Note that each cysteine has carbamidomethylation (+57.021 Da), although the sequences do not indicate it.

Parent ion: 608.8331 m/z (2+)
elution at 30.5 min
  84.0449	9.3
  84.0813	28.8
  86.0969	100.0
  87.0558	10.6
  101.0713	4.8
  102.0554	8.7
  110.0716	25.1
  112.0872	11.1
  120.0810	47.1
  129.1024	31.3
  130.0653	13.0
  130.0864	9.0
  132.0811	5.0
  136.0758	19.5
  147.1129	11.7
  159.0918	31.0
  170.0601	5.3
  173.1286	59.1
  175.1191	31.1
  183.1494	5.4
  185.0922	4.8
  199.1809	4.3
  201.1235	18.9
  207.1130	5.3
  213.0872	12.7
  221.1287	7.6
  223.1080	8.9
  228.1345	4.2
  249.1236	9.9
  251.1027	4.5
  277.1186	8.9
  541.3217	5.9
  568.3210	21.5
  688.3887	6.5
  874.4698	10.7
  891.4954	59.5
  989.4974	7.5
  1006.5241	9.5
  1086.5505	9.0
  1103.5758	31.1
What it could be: {"IPDWFLNRR": 0.99}
Modifications: none | Precursor mass error: +0.3 ppm | Intensity explained: 55% | Bonds covered: 4 of 8 | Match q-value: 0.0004
Peak identities:
| m/z | ion |
|---|---|
| 86.0969 | immonium L/I |
| 87.0558 | immonium N |
| 112.0872 | immonium R-NH3 |
| 120.0810 | immonium F |
| 159.0918 | immonium W |
| 175.1191 | y1 |
| 183.1494 | a2 |
| 185.0922 | internal PD-CO |
| 213.0872 | internal PD |
| 228.1345 | internal LN |
| 541.3217 | y4-NH3 |
| 688.3887 | y5-NH3 |
| 874.4698 | y6-NH3 |
| 891.4954 | y6 |
| 989.4974 | y7-NH3 |
| 1006.5241 | y7 |
| 1086.5505 | y8-NH3 |
| 1103.5758 | y8 |

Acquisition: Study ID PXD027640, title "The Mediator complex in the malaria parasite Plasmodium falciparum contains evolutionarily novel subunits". Sample from Plasmodium falciparum 3D7. Sample conditions: strain: 3D7; genotype: PfMed31 HA-tagged; treatment: bait: PfMed31-HA. Protein digestion was performed with trypsin. MS/MS acquired on Q Exactive.